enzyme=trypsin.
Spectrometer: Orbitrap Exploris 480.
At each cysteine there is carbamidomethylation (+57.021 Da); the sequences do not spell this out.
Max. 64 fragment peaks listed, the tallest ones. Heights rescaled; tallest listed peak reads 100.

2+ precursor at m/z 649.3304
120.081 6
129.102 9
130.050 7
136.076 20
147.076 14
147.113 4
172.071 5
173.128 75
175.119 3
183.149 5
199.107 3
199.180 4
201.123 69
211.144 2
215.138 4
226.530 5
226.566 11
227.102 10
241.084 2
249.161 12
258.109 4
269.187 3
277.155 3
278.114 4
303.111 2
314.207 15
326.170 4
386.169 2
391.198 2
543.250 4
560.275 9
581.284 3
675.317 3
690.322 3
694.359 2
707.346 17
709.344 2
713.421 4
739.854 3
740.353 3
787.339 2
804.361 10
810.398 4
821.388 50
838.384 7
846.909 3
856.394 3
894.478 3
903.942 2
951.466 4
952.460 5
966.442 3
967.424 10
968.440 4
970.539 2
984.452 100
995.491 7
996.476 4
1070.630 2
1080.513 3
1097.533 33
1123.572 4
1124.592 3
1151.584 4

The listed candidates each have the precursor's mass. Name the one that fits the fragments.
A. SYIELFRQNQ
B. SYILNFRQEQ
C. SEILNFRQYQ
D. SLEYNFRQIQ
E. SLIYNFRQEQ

SLIYNFRQEQ, listed as E.

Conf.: high
Marked peaks:
| m/z | ion |
|---|---|
| 984.452 | y7 |
| 173.128 | a2 |
| 201.123 | b2 |
| 821.388 | y6 |
| 1097.533 | y8 |
| 136.076 | Imm-Y |
| 707.346 | y5 |
| 314.207 | b3 |
| 147.076 | y1 |
| 249.161 | IY-CO internal |
| 804.361 | y6-NH3 |
| 967.424 | y7-NH3 |
| 560.275 | y4 |
| 130.050 | y1-NH3 |
| 120.081 | Imm-F |
| 258.109 | y2-H2O |
| 278.114 | YN internal |
| 1151.584 | b9 |
| 543.250 | y4-NH3 |
| 277.155 | IY internal |
| 894.478 | b7 |
| 966.442 | y7-H2O |
| 1080.513 | y8-NH3 |
| 581.284 | YNFR internal |
| 690.322 | y5-NH3 |
| 391.198 | IYN internal |
| 386.169 | y3-H2O |